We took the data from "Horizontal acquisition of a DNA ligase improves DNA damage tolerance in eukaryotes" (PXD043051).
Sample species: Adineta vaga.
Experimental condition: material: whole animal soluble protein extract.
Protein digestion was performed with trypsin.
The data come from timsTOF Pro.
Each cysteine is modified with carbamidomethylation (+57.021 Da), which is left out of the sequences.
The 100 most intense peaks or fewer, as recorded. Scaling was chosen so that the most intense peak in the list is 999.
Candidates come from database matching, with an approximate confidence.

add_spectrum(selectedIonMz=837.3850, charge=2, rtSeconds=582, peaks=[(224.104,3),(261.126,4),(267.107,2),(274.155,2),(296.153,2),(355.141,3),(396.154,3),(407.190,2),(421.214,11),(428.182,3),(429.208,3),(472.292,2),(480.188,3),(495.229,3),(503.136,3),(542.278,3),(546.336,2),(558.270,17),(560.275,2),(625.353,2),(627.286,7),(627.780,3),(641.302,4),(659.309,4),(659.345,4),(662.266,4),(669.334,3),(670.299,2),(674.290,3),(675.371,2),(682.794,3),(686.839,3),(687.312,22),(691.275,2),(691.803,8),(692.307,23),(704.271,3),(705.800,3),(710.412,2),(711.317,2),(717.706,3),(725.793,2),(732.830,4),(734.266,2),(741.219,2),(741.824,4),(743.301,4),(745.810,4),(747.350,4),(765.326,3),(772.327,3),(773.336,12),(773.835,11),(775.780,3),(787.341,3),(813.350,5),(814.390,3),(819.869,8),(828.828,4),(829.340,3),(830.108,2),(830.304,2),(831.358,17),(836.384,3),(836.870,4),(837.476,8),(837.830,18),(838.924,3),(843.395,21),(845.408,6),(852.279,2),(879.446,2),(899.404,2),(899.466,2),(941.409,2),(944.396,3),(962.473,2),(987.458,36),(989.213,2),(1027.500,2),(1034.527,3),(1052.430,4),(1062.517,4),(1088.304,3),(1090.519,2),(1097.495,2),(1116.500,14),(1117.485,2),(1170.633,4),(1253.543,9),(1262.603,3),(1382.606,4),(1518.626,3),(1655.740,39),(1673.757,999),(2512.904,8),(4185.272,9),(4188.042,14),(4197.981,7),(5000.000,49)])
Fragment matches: 274.155 b2-H2O, 421.214 b3, 558.270 b4, 627.286 y11++, 682.794 y12-H2O++, 687.312 b5, 691.803 y12++, 705.800 b12-H2O++, 773.336 y13++, 773.835 y13++ iso1, 813.350 b7-H2O, 831.358 b7, 843.395 y7, 987.458 y9, 1116.500 y10, 1382.606 y12, 1673.757 parent
Shortlist:
1. KYEHEGSPYYSSAR, probability 90%
Modified residues: none | Elemental formula: C74H104N20O25 | Mass error: +4.4 ppm | Intensity explained: 75% | Bonds covered: 6 of 13 | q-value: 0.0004 | Residues whose order the peaks leave open: G6-S7, P8-R14